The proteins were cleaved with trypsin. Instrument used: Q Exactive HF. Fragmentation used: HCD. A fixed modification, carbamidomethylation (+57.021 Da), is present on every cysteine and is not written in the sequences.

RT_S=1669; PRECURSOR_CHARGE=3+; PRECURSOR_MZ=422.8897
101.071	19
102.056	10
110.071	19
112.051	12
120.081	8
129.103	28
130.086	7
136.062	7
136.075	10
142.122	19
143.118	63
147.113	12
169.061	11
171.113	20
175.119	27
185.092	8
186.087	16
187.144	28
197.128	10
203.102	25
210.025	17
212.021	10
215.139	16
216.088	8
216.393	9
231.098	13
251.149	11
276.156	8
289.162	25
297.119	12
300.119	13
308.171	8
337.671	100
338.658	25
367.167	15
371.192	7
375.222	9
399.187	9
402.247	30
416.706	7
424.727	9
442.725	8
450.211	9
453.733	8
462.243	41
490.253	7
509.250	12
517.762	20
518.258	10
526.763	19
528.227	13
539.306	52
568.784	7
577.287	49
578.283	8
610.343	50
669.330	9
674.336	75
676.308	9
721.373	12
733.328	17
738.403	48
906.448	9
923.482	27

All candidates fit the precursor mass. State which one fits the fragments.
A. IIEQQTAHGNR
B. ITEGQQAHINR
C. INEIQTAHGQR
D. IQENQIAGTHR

B fits best. Per candidate, the matched b and y ions number 3 for A, 11 for B, 3 for C and 3 for D.

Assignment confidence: very high, 99%
Peak identities: [(539.306, "y4"), (610.343, "y5"), (577.287, "y10^2"), (738.403, "y6"), (462.243, "y8^2"), (402.247, "y3"), (187.144, "a2"), (175.119, "y1"), (923.482, "y8"), (289.162, "y2"), (203.102, "internal-TE-CO"), (517.762, "y9-H2O^2"), (110.071, "immonium H"), (101.071, "immonium Q"), (526.763, "y9^2"), (186.087, "internal-GQ"), (215.139, "b2"), (231.098, "internal-TE"), (721.373, "y6-NH3"), (251.149, "internal-HI"), (197.128, "b2-H2O"), (102.056, "immonium E"), (518.258, "y9-NH3^2"), (906.448, "y8-NH3"), (453.733, "y8-NH3^2")]